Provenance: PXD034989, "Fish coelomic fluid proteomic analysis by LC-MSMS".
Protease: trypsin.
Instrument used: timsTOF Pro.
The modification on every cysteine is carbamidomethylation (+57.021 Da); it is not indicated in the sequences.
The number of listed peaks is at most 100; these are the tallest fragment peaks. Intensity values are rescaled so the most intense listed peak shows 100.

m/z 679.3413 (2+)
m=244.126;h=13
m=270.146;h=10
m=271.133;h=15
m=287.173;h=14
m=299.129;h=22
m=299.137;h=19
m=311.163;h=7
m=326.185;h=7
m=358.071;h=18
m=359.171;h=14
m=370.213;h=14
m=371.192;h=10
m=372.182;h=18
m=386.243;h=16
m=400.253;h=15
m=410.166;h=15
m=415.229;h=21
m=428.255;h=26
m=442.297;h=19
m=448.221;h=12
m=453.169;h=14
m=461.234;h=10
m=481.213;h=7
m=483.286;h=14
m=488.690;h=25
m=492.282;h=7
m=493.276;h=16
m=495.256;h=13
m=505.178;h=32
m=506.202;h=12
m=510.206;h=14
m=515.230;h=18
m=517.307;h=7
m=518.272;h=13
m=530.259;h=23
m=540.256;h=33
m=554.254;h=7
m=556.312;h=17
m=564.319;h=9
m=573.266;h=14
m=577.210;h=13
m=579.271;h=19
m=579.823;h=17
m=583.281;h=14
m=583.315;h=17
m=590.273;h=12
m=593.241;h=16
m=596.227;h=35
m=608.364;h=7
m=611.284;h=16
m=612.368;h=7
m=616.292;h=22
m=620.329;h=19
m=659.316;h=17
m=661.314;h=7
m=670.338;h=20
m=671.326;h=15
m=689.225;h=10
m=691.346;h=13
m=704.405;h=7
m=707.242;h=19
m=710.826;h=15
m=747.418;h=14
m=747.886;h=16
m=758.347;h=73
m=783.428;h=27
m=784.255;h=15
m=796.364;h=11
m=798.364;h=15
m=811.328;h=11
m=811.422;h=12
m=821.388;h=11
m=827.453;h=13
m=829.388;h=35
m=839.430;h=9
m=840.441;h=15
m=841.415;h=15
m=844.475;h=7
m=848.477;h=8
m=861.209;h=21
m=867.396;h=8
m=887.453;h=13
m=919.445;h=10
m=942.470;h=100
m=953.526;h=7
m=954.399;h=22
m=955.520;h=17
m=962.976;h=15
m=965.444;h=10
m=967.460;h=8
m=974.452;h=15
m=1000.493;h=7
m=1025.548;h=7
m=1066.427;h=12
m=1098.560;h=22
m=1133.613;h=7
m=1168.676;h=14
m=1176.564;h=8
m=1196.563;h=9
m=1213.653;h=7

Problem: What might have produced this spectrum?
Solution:
- TASGVLAFYWDK | almost certain

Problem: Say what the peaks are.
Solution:
244.126 → y2-H2O
299.137 → b4-H2O
448.221 → y3
611.284 → y4
670.338 → p-H2O^2
747.418 → b8
758.347 → y5
829.388 → y6
942.470 → y7
1098.560 → y9

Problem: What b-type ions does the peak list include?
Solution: b8.

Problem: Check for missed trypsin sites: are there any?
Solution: It has none.

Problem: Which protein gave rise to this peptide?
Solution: Uncharacterized protein si:ch211-288g17.4 (si:ch211-288g17.4, A0A6P6LUS9, Carassius auratus), residues 104 to 115; it is shared, with other genes numbering 8.